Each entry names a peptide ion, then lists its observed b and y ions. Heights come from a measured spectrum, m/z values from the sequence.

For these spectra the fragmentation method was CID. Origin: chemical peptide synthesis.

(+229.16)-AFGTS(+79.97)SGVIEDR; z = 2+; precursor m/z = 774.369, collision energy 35
290.1459 54 y2
301.2073 35 b1
344.6848 7 y6^2
388.2009 3 y7^2
419.1885 17 y3
448.2757 66 b2
471.7000 16 y8^2
505.2972 17 b3
522.2239 7 y9^2
532.2725 60 y4
606.3448 21 b4
624.2688 15 y11^2
631.3409 49 y5
688.3624 100 y6
860.3752 9 b6
917.3967 15 b7
942.3928 14 y8
1016.4651 44 b8
1043.4406 12 y9
1100.4619 99 y10
1129.5492 35 b9
1247.5304 27 y11
1258.5918 36 b10
1373.6188 46 b11

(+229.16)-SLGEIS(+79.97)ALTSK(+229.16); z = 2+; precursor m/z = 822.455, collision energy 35
317.2022 3 b1
374.7419 1 y5^2
376.2757 14 y1
430.2863 4 b2
463.3078 9 y2
487.3078 2 b3
514.7831 1 y7^2
564.3555 9 y3
616.3503 16 b4
664.3572 1 y10^2
677.4395 6 y4
729.4344 100 b5
748.4766 20 y5
915.4750 5 y6
1028.5591 4 y7
1080.5540 4 b8
1181.6017 1 b9
1214.6230 2 y9
1268.6337 4 b10
1327.7072 2 y10

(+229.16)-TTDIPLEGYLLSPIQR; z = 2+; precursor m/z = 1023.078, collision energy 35
303.1775 1 y2
331.2179 3 b1
432.2656 4 b2
513.3143 8 y4
523.8033 1 y9^2
547.2925 96 b3
600.3464 13 y5
660.3766 35 b4
713.4304 8 y6
757.4293 2 b5
826.5145 8 y7
857.9724 1 y15^2
870.5134 6 b6
989.5778 5 y8
999.5560 20 b7
1046.5994 30 y9
1056.5775 4 b8
1175.6418 8 y10
1219.6407 9 b9
1288.7260 5 y11
1332.7249 10 b10
1385.7787 100 y12
1445.8090 12 b11
1498.8628 61 y13
1532.8409 12 b12
1613.8898 5 y14
1714.9374 4 y15
1742.9778 1 b14
1871.0364 3 b15

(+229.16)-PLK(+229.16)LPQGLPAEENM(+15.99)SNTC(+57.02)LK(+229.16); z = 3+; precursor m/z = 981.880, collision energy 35
376.2757 48 y1
399.2861 5 b3^2
455.8281 10 b4^2
489.3598 19 y2
504.3545 10 b5^2
568.3838 19 b6^2
596.8945 29 b7^2
606.7993 19 y8^2
649.3904 19 y3
653.4366 100 b8^2
701.9630 10 b9^2
735.8419 10 y10^2
737.4815 14 b10^2
750.4381 24 y4
771.3605 10 y11^2
797.5649 19 b3
802.0028 38 b11^2
819.8869 52 y12^2
864.4811 19 y5
866.5241 38 b12^2
876.4289 14 y13^2
904.9396 29 y14^2
910.6490 43 b4
923.5456 57 b13^2
951.5131 67 y6
1007.7018 14 b5
1017.4953 38 y16^2
1040.5792 5 b15^2
1074.0374 10 y17^2
1097.6007 14 b16^2
1098.5485 14 y7
1135.7604 14 b6
1148.1246 14 b17^2
1192.7819 14 b7
1212.5914 19 y8
1228.1399 19 b18^2
1252.6663 24 y18^2
1284.6819 24 b19^2
1305.8658 57 b8
1341.6340 14 y9
1541.7137 5 y11
1602.9983 10 b11
1638.7665 33 y12

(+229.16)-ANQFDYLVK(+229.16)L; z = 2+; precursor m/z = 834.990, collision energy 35
301.2073 7 b1
415.2502 10 b2
432.7914 4 y5^2
489.3598 33 y2
490.3049 9 y6^2
543.3088 14 b3
588.4282 21 y3
684.8899 1 y9^2
690.3773 12 b4
701.5123 14 y4
769.4426 100 b9^2
805.4042 98 b5
864.5756 72 y5
968.4675 18 b6
979.6025 16 y6
1081.5516 26 b7
1126.6710 14 y7
1180.6200 28 b8
1254.7295 5 y8
1368.7725 10 y9

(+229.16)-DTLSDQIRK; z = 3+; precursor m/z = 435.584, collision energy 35
147.1128 5 y1
272.6819 43 y4^2
303.2139 24 y2
330.1954 43 y5^2
345.1971 29 b1
373.7114 62 y6^2
416.2980 90 y3
446.2448 100 b2
480.7773 33 y8^2
544.3566 43 y4
559.3289 95 b3
579.8195 81 b8^2
646.3609 29 b4
659.3835 38 y5
746.4155 38 y6
761.3879 52 b5
889.4465 5 b6